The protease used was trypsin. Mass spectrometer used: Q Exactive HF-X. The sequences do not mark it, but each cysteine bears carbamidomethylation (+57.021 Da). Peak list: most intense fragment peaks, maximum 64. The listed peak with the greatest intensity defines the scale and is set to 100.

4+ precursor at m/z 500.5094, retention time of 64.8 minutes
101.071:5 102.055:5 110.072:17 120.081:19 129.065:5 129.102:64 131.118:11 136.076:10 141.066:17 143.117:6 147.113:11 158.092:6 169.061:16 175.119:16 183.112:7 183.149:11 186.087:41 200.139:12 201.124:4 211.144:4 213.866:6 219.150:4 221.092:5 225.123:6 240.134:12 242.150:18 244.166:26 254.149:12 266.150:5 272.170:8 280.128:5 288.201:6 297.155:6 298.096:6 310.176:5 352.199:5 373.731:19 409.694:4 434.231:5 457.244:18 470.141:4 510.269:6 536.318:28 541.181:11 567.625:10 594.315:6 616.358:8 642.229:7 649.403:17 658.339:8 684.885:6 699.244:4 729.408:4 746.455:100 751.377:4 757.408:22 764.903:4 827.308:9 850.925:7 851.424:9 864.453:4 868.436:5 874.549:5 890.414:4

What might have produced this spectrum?
ANIGDCHATGQKPLTFIR
Confidence in the match: 99%
Next best: none

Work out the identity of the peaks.
y1 at 175.12; y2 at 288.20; y4 at 536.32; y5 at 649.40; y6 at 746.46; y6++ at 373.73; y7 at 874.55; y11++ at 616.36; y12++ at 684.89; y13++ at 764.90; y13+++ at 510.27; y15++ at 850.93; y15+++ at 567.63; b2 at 186.09; b2-NH3 at 169.06; a2 at 158.09; internal PL-CO at 183.15; internal PL at 211.14; internal CH at 298.10; internal GDCH at 470.14; imm(Q) at 101.07; imm(H) at 110.07; imm(F) at 120.08; y15++ iso1 at 851.42

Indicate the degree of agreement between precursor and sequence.
m/z (calc) = 500.5099; error = -1.0 ppm.

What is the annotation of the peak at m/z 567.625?
Ion y15+++ is the peak at m/z 567.625: the last 15 residues (GDCHATGQKPLTFIR), charge 3+.

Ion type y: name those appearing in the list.
y1, y2, y4, y5, y6, y7, y11, y12, y13 and y15.

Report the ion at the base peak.
The identity of the m/z 746.455 peak is y6: the last 6 residues (PLTFIR), charge 1+.